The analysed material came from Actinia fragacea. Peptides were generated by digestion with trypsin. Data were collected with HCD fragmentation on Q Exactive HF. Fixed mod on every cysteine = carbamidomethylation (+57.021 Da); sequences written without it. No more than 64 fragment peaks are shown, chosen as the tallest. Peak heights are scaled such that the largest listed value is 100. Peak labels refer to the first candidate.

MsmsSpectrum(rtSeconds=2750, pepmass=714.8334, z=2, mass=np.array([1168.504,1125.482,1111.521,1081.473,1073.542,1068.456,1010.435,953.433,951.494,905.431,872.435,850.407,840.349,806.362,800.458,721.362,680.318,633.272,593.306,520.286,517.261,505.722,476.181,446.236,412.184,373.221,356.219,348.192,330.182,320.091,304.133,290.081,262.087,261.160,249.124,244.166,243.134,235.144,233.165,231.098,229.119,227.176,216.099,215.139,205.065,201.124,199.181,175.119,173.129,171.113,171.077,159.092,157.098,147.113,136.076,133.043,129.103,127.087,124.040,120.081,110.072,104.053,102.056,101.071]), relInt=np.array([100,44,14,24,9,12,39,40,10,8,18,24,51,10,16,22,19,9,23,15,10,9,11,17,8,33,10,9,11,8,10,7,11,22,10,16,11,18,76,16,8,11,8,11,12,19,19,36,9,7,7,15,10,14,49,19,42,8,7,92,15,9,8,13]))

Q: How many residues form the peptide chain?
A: A total of 12 residues.

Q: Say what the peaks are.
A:
175.119,y1 +R
446.236,y4 +GVD
593.306,y5 +F
721.362,y6 +Q
850.407,y7 +E
1010.435,y8 +C
505.722,y8++
1081.473,y9 +A
1168.504,y10 +S
261.160,b2 +FL
348.192,b3 +S
330.182,b3-H2O
233.165,a2
101.071,Imm-Q
102.056,Imm-E
120.081,Imm-F
133.043,Imm-C(cam)

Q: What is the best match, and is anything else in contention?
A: FLSACEQFGVDR
Estimated probability: 0.99

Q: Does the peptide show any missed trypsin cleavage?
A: Count: 0.

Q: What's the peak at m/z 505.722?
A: The signal at m/z 505.722 corresponds to y8++, namely the last 8 residues (CEQFGVDR), charge 2+.